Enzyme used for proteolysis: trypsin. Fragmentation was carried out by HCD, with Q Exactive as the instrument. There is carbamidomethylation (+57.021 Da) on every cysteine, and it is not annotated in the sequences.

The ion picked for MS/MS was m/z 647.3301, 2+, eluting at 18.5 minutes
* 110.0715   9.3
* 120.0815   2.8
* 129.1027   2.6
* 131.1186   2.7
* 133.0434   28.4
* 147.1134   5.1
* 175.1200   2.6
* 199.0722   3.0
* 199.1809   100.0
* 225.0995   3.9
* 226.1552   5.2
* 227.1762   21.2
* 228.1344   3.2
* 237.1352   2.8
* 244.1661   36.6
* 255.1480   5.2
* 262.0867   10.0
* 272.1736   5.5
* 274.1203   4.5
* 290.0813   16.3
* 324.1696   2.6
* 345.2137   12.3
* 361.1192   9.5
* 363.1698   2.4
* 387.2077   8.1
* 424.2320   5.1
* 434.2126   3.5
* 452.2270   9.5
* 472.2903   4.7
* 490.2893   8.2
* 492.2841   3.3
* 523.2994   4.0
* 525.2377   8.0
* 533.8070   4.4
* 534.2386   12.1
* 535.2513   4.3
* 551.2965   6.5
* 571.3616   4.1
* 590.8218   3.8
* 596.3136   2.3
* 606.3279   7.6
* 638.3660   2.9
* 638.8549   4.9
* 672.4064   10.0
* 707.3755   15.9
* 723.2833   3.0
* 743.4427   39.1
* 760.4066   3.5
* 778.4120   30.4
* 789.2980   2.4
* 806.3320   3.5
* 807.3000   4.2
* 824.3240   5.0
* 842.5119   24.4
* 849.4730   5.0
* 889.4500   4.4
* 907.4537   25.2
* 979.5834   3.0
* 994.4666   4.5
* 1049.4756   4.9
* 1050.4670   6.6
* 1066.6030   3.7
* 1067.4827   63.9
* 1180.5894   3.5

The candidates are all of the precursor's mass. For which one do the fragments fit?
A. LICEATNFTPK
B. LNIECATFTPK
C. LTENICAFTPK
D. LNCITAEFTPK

A. Matches (b and y ions) = 11 for A, 6 for B, 5 for C and 6 for D.

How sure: 99%
Fragment annotation:
120.0815	imm(F)
129.1027	y1-H2O
133.0434	imm(C(cam))
147.1134	y1
199.1809	a2
226.1552	y2-H2O
227.1762	b2
244.1661	y2
262.0867	CE-CO internal
290.0813	CE internal
345.2137	y3
361.1192	CEA internal
363.1698	TNF internal
387.2077	b3
492.2841	y4
525.2377	y9-H2O²⁺
606.3279	y5
707.3755	y6
760.4066	y7-H2O
778.4120	y7
889.4500	y8-H2O
907.4537	y8
1049.4756	y9-H2O
1050.4670	y9-NH3
1067.4827	y9